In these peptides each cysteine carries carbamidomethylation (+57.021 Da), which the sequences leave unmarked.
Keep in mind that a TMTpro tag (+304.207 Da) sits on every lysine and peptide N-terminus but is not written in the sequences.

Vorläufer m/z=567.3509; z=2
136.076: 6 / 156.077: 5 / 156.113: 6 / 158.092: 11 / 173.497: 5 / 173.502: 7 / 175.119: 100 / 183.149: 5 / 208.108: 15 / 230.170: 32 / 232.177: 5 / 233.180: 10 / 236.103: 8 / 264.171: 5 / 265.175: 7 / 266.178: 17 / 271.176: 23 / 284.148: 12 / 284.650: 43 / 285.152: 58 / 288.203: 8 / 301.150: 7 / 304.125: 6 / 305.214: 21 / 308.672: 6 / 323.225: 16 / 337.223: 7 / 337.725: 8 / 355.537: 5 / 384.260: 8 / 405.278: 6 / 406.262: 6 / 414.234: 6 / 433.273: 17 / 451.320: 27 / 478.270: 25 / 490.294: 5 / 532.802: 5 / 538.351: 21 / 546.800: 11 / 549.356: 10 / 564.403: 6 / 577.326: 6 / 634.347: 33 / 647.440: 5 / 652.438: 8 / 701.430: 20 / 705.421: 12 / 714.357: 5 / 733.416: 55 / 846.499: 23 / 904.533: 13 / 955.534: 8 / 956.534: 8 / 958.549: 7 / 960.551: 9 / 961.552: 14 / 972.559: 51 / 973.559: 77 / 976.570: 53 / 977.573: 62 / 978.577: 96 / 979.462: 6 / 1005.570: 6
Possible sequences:
- QGSGVILR	99%
Mods: only the fixed ones | Formula: C43[13C]7H89N13[15N]2O14 | Theoretical neutral mass: 1132.6889 Da | Share of listed intensity explained: 30% | Backbone bonds with an ion: 7 of 7 | Protein match: Adapter molecule crk (Crk, Q63768) | Residues the ladder does not order: none
Annotation:
m/z 158.092: y1-NH3+
m/z 175.119: y1+
m/z 271.176: y2-NH3+
m/z 288.203: y2+
m/z 301.150: internal GSGV
m/z 305.214: cleaved tag
m/z 384.260: y3-NH3+
m/z 405.278: a1+
m/z 433.273: b1+
m/z 490.294: b2+
m/z 577.326: b3+
m/z 634.347: b4+
m/z 701.430: y7+
m/z 705.421: a5+
m/z 733.416: b5+
m/z 846.499: b6+

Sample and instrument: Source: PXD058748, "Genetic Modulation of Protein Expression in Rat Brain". Organism of origin: Rattus norvegicus. Recorded for this sample: material: whole brain. The digestion used trypsin. The instrument was Orbitrap Fusion, and the fragmentation method was HCD.